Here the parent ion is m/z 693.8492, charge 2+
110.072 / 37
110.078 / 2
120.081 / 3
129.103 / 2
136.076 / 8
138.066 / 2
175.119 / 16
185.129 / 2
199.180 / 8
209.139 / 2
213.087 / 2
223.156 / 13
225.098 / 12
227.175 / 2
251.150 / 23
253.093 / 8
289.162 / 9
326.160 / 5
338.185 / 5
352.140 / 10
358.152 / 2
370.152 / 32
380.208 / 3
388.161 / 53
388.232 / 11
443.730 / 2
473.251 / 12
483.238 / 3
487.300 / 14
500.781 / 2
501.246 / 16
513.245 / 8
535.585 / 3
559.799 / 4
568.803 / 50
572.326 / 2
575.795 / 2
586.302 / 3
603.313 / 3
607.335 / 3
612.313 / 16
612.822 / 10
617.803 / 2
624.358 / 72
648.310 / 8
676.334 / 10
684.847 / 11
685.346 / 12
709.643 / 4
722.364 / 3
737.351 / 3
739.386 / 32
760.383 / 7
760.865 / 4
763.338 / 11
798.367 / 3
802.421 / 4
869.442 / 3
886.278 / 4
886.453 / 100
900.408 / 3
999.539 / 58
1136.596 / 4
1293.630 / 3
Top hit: YSHLFDHVVNR
Assignment confidence: 99%
Modifications: none
Monoisotopic mass: 1385.6840 Da
Error: -0.1 ppm
Share of listed intensity explained: 85%
From protein: Unconventional myosin-VI (MYO6, Q9UM54)
Protein positions: 428-438
Interpreted peaks:
175.119 y(1)
289.162 y(2)
388.232 y(3)
487.300 y(4)
624.358 y(5)
739.386 y(6)
886.453 y(7)
443.730 y(7)^2+
999.539 y(8)
1136.596 y(9)
568.803 y(9)^2+
612.313 y(10)^2+
388.161 b(3)
501.246 b(4)
648.310 b(5)
763.338 b(6)
900.408 b(7)
607.335 y(5)-17
722.364 y(6)-17
559.799 y(9)-18^2+
603.313 y(10)-18^2+
370.152 b(3)-18
483.238 b(4)-18
473.251 a(4)
684.847 precursor-18^2+
223.156 int(HL-28)
225.098 int(SH)
251.150 int(HL)
253.093 int(DH)
338.185 int(SHL)
513.245 int(HLFD)
110.072 Imm-H
120.081 Imm-F
136.076 Imm-Y
685.346 precursor-18^2+ iso1

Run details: This sample is of Homo sapiens origin. Fragmentation: HCD.